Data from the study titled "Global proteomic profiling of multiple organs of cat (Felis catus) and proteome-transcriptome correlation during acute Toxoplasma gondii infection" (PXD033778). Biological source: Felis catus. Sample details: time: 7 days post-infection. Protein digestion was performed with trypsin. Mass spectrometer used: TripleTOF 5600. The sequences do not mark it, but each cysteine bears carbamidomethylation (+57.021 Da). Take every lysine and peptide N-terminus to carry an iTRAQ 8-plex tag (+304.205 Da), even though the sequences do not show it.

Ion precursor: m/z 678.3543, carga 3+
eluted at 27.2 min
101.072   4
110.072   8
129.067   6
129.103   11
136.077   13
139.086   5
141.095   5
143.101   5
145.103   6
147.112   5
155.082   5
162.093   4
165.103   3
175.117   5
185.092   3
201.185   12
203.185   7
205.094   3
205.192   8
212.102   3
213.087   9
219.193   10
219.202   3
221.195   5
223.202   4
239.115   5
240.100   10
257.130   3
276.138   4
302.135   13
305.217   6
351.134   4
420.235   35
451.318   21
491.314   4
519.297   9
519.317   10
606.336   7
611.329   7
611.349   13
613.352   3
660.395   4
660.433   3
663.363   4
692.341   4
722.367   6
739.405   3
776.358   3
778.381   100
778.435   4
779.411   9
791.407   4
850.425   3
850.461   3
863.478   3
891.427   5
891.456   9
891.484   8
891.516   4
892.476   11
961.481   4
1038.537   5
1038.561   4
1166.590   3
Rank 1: DVSGDIFQQQCK
Reliability: 99%
Mods: only the fixed ones | Elemental formula: C73[13C]14H141N23[15N]2O28S | Error: -4.8 ppm | Intensity explained: 45% | Bonds covered: 11 of 11 | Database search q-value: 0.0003 | Protein match: Glucose-6-phosphate 1-dehydrogenase (G6PD, A0ABI7VT67) | Residues: 415-426 | Species: Felis catus
Assignments:
mz,ion
101.072,Imm-Q
420.235,b1+
451.318,y1+
491.314,a2+
519.317,b2+
606.336,b3+
611.349,y2+
663.363,b4+
722.367,y3-NH3+
739.405,y3+
778.381,b5+
850.425,y4-NH3+
863.478,a6+
891.484,b6+
1038.537,b7+
1166.590,b8+